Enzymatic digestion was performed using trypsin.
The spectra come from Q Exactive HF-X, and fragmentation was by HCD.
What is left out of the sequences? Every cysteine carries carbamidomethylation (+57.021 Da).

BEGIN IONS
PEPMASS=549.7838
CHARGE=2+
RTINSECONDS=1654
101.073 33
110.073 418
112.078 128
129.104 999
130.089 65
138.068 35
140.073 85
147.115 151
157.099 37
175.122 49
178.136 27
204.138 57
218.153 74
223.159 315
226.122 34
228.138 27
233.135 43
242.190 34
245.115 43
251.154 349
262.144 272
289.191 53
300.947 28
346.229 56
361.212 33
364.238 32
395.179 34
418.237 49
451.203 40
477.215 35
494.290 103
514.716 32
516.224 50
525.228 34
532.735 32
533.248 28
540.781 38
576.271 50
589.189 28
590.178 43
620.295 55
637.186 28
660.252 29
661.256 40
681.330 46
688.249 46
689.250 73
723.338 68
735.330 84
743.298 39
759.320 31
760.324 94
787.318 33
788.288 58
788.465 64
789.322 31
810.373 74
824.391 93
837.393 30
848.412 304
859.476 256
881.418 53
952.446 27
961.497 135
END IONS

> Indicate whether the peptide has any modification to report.
No, there is none to report.

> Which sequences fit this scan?
HLIDSDEAAK (99%)

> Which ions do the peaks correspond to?
m/z 147.115: y1 +K
m/z 218.153: y2 +A
m/z 289.191: y3 +A
m/z 418.237: y4 +E
m/z 620.295: y6 +SD
m/z 735.330: y7 +D
m/z 848.412: y8 +I
m/z 961.497: y9 +L
m/z 251.154: b2 +HL
m/z 364.238: b3 +I
m/z 681.330: b6 +DSD
m/z 810.373: b7 +E
m/z 881.418: b8 +A
m/z 952.446: b9 +A
m/z 129.104: y1-H2O
m/z 130.089: y1-NH3
m/z 346.229: b3-H2O
m/z 223.159: a2
m/z 540.781: prec-H2O^2
m/z 110.073: immonium H

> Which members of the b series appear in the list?
b2, b3, b6, b7, b8 and b9.

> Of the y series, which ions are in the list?
y1, y2, y3, y4, y6, y7, y8 and y9.

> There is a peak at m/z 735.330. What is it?
The signal at m/z 735.330 corresponds to y7, namely the last 7 residues (DSDEAAK), charge 1+.

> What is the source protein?
Aminopeptidase (ampS, A0A2X0QC18, Brochothrix thermosphacta), residues 303 to 312; the same sequence is also encoded elsewhere (other genes: 1).